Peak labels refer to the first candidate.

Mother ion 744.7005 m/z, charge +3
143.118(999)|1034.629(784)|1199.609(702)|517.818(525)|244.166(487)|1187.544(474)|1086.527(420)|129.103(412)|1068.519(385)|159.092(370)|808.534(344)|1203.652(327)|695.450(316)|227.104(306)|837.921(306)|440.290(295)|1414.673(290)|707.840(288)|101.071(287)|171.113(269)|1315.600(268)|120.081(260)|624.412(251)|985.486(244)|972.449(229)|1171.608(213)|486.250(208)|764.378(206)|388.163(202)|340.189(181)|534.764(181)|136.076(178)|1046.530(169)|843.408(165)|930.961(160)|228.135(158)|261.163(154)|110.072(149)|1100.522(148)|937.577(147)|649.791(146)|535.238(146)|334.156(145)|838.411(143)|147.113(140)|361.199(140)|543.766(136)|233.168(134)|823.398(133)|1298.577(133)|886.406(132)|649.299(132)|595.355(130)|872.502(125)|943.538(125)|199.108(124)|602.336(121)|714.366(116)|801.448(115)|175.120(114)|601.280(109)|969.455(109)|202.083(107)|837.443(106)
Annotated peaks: y1 147.11; y4 486.25; y5 601.28; y6 714.37; y7 843.41; y8 972.45; y9 1100.52; y10 1187.54; y11 1315.60; y12 1414.67; y12^2 707.84; y13^2 764.38; y14^2 837.92; y15^2 930.96; b2 171.11; y1-18 129.10; y11-17 1298.58; y11-18^2 649.30; y11-17^2 649.79; b17-17^2 969.46; a2 143.12; int SNW 388.16; imm. Q 101.07; imm. H 110.07; imm. F 120.08; imm. W 159.09
Candidate: GISNWFIVQSQEELDHAMK [0.99]
Bond coverage: 14 of 18 | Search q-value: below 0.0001 | Protein: Ferritin (MMP1159, Q6LY34) | Measured neutral mass: 2231.080 Da
Further peaks fit a co-eluting peptide: VDWAREEVTLPELAALPVPK, 3+, precursor 745.09. Ions: y2 244.17; y4 440.29; y6 624.41; y7 695.45; y8 808.53; b7 886.41; y9 937.58; b8 985.49; y10 1034.63; b9 1086.53; b10 1199.61

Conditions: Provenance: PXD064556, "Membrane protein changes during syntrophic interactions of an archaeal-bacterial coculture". Organisms in this study: Nitratidesulfovibrio vulgaris str. Hildenborough and Methanococcus maripaludis S2. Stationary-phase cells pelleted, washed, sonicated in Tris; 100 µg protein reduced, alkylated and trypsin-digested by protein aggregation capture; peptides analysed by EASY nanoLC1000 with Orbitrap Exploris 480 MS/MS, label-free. Sample conditions: material: whole cells; medium: CCMA medium, anaerobic, 37 °C; time: stationary phase. Peptides were produced with trypsin as the protease. Precursors were fragmented using HCD; instrument: Orbitrap Exploris 480.